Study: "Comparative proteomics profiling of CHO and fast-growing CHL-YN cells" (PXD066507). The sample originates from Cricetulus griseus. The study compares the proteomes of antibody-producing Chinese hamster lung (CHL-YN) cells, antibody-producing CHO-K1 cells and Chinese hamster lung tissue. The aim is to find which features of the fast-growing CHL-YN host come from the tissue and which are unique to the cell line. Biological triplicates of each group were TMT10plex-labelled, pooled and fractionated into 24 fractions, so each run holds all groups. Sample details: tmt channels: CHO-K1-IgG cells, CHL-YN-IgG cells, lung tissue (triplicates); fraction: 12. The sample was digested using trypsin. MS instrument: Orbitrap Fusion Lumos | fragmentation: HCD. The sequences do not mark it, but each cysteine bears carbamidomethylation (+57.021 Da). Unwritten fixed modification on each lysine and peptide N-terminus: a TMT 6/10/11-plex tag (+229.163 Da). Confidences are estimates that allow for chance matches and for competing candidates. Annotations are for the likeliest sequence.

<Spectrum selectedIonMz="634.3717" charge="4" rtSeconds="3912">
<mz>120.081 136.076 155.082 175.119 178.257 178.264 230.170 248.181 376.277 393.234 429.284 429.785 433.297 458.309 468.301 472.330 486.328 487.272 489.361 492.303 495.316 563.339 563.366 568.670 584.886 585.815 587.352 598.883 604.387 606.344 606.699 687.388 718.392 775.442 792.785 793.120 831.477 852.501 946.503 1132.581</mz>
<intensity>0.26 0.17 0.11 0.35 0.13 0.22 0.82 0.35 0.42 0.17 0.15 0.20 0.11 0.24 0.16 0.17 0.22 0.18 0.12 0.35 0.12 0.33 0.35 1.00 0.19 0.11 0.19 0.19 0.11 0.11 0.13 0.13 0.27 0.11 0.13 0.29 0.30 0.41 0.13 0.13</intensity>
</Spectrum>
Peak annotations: 175.119 y1 +R; 458.309 y4 +GLI; 587.352 y5 +E; 718.392 y6 +M; 831.477 y7 +I; 946.503 y8 +D; 1132.581 y9 +W; 468.301 b6^3+; 852.501 b8^2+ +WD; 568.670 b8^3+; 230.170 tag ion
What it could be:
* KVTKEEWDIMEGLIR - 0.99
Matched intensity: 42%
Backbone bonds with an ion: 7 of 14
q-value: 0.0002